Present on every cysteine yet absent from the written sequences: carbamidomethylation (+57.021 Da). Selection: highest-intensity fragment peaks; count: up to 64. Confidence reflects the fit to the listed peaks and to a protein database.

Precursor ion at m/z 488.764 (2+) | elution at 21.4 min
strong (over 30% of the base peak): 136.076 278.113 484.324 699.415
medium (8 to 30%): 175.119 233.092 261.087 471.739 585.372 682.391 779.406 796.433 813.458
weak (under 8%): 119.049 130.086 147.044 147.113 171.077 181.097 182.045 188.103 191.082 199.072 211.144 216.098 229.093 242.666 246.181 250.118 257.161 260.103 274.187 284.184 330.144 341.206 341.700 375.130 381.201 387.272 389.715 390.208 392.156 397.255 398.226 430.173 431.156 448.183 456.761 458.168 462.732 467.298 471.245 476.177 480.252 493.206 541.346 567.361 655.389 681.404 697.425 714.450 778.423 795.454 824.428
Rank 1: YNNTPIVR
Reliability: 0.99
Modified residues: none
Chemical formula: C43H69N13O13
Monoisotopic mass: 975.5138 Da
Backbone bonds with an ion: 7 of 7
Observed mass: 975.513 Da
Order not fixed by the main ion series: none
Interpreted peaks: {"Y immonium": 136.076, "y1": 175.119, "int. NT-CO": 188.103, "int. PI": 211.144, "int. NT": 216.098, "int. NN": 229.093, "y4²⁺": 242.666, "a2": 250.118, "y2-NH3": 257.161, "b2-H2O": 260.103, "b2-NH3": 261.087, "y2": 274.187, "b2": 278.113, "y5-H2O²⁺": 284.184, "int. NNT": 330.144, "y6-H2O²⁺": 341.206, "y6-NH3²⁺": 341.700, "b3-NH3": 375.130, "y3": 387.272, "b3": 392.156, "y7-H2O²⁺": 398.226, "y4-NH3": 467.298, "b4-NH3": 476.177, "p-NH3²⁺": 480.252, "y4": 484.324, "b4": 493.206, "y5-H2O": 567.361, "y5": 585.372, "y6-H2O": 681.404, "y6-NH3": 682.391, "y6": 699.415, "y7-H2O": 795.454, "y7-NH3": 796.433, "y7": 813.458}

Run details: Ion dissociation was performed by HCD. Origin: chemical peptide synthesis.